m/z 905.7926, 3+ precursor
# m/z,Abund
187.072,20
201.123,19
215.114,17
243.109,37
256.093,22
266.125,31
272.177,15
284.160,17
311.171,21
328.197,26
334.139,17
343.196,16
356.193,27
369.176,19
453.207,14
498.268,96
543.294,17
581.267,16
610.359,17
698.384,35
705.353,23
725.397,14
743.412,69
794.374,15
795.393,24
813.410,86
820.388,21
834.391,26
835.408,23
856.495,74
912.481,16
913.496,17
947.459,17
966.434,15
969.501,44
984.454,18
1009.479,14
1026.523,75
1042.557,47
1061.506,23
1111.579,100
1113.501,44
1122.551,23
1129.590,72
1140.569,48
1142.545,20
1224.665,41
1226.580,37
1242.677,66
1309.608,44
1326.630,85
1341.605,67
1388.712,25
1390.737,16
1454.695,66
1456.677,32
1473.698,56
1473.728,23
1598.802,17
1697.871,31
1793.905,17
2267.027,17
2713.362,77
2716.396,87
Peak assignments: 498.268 -> y4, 698.384 -> y6 +TV, 813.410 -> y7 +D, 912.481 -> y8 +V, 969.501 -> y9 +G, 1026.523 -> y10 +G, 1140.569 -> y11 +N, 1326.630 -> y13 +GE, 1473.698 -> y14 +F, 543.294 -> b4, 743.412 -> b6 +TV, 856.495 -> b7 +L, 1042.557 -> b9 +GE, 1129.590 -> b10 +S, 1242.677 -> b11 +I, 343.196 -> y3-18, 795.393 -> y7-18, 1122.551 -> y11-18, 1309.608 -> y13-17, 1456.677 -> y14-17, 725.397 -> b6-18, 1111.579 -> b10-18, 1224.665 -> b11-18, 187.072 -> int GE, 201.123 -> int TV, 266.125 -> int HQ, 334.139 -> int FGE, 453.207 -> int DTVH
Assignment: KWIDTVLGESIFGENGGVDTVHQTL
Estimated probability: 0.99
Elemental formula: C121H187N31O40 | Share of listed intensity explained: 56% | Backbone bonds with an ion: 14 of 24 | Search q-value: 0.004 | Termini: one end was not made by the enzyme | Order not shown by the fragments: K1-D4, T5-V6, G8-E9, G13-E14, T20-V21, H22-L25

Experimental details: Sample origin: Nematostella vectensis. Enzyme: trypsin. Acquisition was done on Q Exactive. Fragment peaks have been charge-reduced to 1+ wherever their charge could be determined.